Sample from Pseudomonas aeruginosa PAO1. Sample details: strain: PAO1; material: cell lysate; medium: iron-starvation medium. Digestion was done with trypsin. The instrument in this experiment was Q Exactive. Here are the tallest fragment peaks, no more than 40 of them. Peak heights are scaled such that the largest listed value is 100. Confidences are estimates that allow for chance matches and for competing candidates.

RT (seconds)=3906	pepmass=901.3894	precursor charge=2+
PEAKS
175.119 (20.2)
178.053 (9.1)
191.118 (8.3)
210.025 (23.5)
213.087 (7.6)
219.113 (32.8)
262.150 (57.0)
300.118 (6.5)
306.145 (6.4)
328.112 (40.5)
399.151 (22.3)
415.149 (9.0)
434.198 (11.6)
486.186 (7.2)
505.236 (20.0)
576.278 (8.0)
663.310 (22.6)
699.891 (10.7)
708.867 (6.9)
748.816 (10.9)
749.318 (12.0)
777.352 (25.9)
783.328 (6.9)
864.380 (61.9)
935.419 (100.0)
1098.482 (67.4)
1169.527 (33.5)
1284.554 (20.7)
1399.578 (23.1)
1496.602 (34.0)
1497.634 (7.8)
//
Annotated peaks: 175.12 -> y1 | 262.15 -> y2 | 434.20 -> y4 | 505.24 -> y5 | 576.28 -> y6 | 663.31 -> y7 | 777.35 -> y8 | 864.38 -> y9 | 935.42 -> y10 | 1098.48 -> y11 | 1169.53 -> y12 | 1284.55 -> y13 | 1399.58 -> y14 | 1496.60 -> y15 | 748.82 -> y15^2+ | 219.11 -> b2 | 306.15 -> b3 | 783.33 -> y16-H2O^2+ | 191.12 -> a2 | 213.09 -> int. PD | 300.12 -> int. SPD | 328.11 -> int. PDD | 399.15 -> int. PDDA | 415.15 -> int. SPDD | 749.32 -> y15^2+ isotope
Suggested sequence: FASPDDAYASNSAAGDSR
Confidence in the match: very high, 99%
PTMs: none; Molecular formula: C74H108N22O31; Mass error: +5.1 ppm; Explained intensity: 91%; Cleavages seen: 15 of 17; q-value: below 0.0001; Taxon: Pseudomonas aeruginosa; Measured neutral mass: 1800.764 Da; Stretches of unproven order: F1-A2, G15-D16